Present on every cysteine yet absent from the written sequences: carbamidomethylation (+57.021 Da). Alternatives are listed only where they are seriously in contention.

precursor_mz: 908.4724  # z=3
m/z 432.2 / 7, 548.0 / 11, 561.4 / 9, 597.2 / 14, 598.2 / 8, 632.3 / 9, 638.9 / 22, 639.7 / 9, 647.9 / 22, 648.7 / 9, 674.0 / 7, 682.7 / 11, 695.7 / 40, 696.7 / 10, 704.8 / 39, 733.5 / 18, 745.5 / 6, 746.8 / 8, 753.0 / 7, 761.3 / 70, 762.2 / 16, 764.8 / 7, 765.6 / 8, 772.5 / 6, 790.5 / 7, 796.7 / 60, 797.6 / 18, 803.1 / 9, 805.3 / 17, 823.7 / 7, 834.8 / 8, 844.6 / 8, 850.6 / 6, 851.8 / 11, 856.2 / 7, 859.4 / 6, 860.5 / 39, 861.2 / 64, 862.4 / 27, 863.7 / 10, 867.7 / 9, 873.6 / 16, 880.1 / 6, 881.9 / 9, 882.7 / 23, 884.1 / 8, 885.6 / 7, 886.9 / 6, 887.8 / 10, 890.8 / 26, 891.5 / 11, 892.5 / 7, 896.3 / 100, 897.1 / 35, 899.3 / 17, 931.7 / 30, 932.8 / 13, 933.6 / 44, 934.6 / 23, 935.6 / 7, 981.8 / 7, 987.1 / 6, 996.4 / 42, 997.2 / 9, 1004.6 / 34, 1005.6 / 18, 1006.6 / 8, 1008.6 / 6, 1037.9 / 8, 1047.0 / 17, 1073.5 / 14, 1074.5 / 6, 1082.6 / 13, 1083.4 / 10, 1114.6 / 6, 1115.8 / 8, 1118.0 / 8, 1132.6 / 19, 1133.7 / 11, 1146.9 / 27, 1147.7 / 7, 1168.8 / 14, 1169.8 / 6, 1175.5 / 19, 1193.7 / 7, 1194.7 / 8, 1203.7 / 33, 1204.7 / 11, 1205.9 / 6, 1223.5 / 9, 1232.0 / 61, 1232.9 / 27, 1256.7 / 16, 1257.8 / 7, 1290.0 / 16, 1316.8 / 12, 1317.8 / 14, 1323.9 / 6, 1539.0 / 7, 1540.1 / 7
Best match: GGFVEVRPDHVTILAQAAETAEGIDK 0.99
Mods: none
Calculated monoisotopic mass: 2722.3926 Da
Matched intensity: 51%
Bond coverage: 16 of 25
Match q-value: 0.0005
Species: Bacillus subtilis
Measured neutral mass: 2722.395 Da
Termini: one end was not made by the enzyme
Stretches of unproven order: G1-E5, V6-R7, P8-D9, G23-K26
Fragment annotation: y5 = 561.4 | y6 = 632.3 | y7 = 733.5 | y9 = 933.6 | y10 = 1004.6 | y11 = 1132.6 | y12 = 1203.7 | y13 = 1316.8 | y17^2 = 884.1 | y21^2 = 1118.0 | b7 = 745.5 | b10^2 = 548.0 | b11 = 1193.7 | b12^2 = 647.9 | b13^2 = 704.8 | b14^2 = 761.3 | b15^2 = 796.7 | b16^2 = 860.5 | b17^2 = 896.3 | b18^2 = 931.7 | b19^2 = 996.4 | b20^2 = 1047.0 | b22^2 = 1146.9 | y11-H2O = 1114.6 | b13-H2O^2 = 695.7 | b19-H2O^2 = 987.1 | y23^2 or b24^2 = 1232.0 | y9+i = 934.6 | y10+i = 1005.6 | y11+i = 1133.7 | y12+i = 1204.7

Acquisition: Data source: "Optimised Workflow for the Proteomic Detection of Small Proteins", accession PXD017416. The sample material stems from Bacillus subtilis subsp. subtilis str. 168. Sample details: strain: 168 trp+; material: cells (intracellular proteins); extract: Lys-C digest; method: LTQ Orbitrap Elite, CID. The technique used to fragment the peptides was CID. Fragment masses are of low resolution, good to about 0.5 m/z.